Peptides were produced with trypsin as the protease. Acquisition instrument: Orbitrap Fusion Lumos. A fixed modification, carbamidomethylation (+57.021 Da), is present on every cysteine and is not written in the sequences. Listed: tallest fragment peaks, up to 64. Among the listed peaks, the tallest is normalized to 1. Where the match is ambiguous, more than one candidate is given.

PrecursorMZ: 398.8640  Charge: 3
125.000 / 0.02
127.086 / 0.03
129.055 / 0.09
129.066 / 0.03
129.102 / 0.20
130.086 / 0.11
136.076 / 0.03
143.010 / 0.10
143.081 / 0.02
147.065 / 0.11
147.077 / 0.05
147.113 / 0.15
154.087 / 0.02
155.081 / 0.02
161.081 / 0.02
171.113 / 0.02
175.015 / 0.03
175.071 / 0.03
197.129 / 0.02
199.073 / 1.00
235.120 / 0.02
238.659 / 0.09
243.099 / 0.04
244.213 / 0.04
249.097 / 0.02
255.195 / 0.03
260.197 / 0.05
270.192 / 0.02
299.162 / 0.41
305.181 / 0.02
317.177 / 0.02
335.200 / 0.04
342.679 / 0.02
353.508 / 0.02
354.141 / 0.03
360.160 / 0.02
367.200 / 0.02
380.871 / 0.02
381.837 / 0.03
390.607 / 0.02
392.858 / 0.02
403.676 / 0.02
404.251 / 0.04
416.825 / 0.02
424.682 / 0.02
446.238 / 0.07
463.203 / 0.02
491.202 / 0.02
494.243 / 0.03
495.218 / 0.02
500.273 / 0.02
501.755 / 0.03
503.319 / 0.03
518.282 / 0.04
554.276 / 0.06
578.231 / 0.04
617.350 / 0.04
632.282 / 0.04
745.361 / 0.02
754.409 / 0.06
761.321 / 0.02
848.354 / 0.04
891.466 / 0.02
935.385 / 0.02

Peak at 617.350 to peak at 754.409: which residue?
The gap equals 137.059 and corresponds to histidine (H), which has a residue mass of 137.059.

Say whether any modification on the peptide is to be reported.
No, nothing to report.

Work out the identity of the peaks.
129.102  y1-H2O
147.113  y1
130.086  y1-NH3
446.238  y7++
754.409  y6
554.276  y9++
147.077  a2
260.197  y2
617.350  y5
518.282  y4
578.231  b5
175.071  b2
501.755  y8-H2O++
354.141  internal SEH
891.466  y7
403.676  b7++
491.202  internal SEHH
495.218  internal HVEE
935.385  b8
500.273  y4-H2O
392.858  precursor-H2O+++

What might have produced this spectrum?
* SSEHHVEEIK, 99%